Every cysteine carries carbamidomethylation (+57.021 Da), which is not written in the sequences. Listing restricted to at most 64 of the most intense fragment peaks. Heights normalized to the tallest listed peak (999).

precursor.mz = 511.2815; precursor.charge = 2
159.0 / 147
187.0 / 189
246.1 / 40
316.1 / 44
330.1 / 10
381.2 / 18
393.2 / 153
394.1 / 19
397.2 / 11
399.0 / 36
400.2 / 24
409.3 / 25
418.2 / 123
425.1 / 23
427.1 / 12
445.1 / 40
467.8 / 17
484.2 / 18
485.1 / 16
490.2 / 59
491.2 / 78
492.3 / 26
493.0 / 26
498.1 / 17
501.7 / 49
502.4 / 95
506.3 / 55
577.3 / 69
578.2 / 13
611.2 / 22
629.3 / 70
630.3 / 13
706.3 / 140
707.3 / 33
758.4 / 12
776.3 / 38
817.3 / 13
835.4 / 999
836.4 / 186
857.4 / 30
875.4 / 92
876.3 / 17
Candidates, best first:
1. SVEEALFVK | confident
Modified residues: none
Formula: C47H76N10O15
Error: -0.7 ppm
Share of listed intensity explained: 85%
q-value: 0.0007
Precursor neutral mass: 1020.548 Da
Cleavage: one end was not made by the enzyme
Peak labels:
159.0	a2
187.0	b2
246.1	y2
316.1	b3
393.2	y3
394.1	y3 M+1
409.3	y7-H2O^2
418.2	y7^2
427.1	b4-H2O
445.1	b4
502.4	precursor-H2O^2
506.3	y4
577.3	y5
578.2	y5 M+1
611.2	b6-H2O
629.3	b6
630.3	b6 M+1
706.3	y6
707.3	y6 M+1
776.3	b7
835.4	y7
836.4	y7 M+1
857.4	b8-H2O
875.4	b8
876.3	b8 M+1

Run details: Sample details: run type: standard; material: synthetic tryptic peptide pool. Data were collected with CID fragmentation on Orbitrap Fusion ETD. Fragment masses are of low resolution, good to about 0.5 m/z. Origin: chemical peptide synthesis.